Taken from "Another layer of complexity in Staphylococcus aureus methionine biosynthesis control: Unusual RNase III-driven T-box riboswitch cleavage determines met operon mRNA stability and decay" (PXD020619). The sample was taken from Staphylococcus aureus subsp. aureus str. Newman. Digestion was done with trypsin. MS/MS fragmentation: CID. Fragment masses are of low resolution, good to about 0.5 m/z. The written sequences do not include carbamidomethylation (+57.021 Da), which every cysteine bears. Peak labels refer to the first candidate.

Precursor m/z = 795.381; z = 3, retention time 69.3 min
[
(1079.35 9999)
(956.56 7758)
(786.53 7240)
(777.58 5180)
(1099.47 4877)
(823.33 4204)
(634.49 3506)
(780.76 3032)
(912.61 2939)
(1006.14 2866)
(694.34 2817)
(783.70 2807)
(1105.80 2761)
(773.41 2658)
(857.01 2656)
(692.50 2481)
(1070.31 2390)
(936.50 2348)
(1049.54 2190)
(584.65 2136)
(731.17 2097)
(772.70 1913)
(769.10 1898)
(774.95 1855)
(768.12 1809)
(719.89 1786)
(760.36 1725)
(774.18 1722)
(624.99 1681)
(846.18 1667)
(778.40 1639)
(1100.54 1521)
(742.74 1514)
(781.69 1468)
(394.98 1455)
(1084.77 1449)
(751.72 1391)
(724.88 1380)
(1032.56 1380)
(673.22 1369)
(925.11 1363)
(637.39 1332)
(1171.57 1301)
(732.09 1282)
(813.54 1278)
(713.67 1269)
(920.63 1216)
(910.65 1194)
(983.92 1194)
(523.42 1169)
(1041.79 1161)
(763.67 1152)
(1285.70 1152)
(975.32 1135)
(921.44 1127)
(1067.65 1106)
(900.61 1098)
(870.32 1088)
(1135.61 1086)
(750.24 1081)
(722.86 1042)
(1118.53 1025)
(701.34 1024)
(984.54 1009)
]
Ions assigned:
- 1079.35: y18++
- 1099.47: y8
- 823.33: y6
- 634.49: b12-H2O++ or y10-H2O++
- 694.34: y5
- 1105.80: b19++
- 936.50: y7 or y15++
- 846.18: b15++
- 1100.54: y8 isotope
- 724.88: b13++
- 910.65: b16++
- 983.92: b17++
- 1041.79: b18++
- 1285.70: b12
- 1135.61: y19++
Sequence: NIPTSKEETVSVYLEEM[Oxidation]DQR (confident, 99%)
PTMs: oxidation on M17
Elemental formula: C100H162N26O39S
Theoretical neutral mass: 2383.1213 Da
Bonds covered: 10 of 19
Source protein: Bifunctional protein PyrR (pyrR, A6QG99)
Protein positions: 150-169
Species: Staphylococcus aureus
Precursor neutral mass: 2383.121 Da